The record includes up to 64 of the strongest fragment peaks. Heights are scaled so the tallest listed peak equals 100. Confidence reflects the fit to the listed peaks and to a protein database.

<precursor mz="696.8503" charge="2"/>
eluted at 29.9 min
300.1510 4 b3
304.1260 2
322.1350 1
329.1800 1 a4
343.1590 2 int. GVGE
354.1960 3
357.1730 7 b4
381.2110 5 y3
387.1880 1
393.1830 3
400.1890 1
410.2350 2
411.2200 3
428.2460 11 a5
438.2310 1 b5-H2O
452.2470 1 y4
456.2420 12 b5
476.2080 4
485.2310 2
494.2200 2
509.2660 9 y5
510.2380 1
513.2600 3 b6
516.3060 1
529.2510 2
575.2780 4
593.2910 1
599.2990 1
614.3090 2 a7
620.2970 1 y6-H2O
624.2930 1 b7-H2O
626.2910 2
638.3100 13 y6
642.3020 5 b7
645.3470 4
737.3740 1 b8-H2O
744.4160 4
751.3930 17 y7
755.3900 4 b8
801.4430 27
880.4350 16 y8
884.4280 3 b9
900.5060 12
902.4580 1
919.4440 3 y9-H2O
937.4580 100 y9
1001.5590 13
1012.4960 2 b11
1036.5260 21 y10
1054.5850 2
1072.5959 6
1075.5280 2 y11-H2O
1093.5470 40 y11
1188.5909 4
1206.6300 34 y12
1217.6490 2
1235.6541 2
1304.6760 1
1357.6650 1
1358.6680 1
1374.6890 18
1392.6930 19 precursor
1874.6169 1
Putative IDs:
#1 GELGVGELEGASFK [99%]
Chemical formula: C61H97N15O22 | Theoretical neutral mass: 1391.6933 Da | Error: -5.2 ppm | Backbone bonds with an ion: 10 of 13 | Precursor neutral mass: 1391.686 Da
Probably co-isolated: ASYATVGVEELVR [z=2] - b3 322.1350, b5 494.2200, b6 593.2910, y6 744.4160, y7 801.4430, y8 900.5060, y9 1001.5590, y10 1072.5959, y11 1235.6541

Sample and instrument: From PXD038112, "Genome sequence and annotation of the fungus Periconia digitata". Organism(s): Periconia digitata. Sample conditions: strain: Y3 (CNCM I-4278); material: mycelium. Protease used: trypsin. Instrument = timsTOF Pro.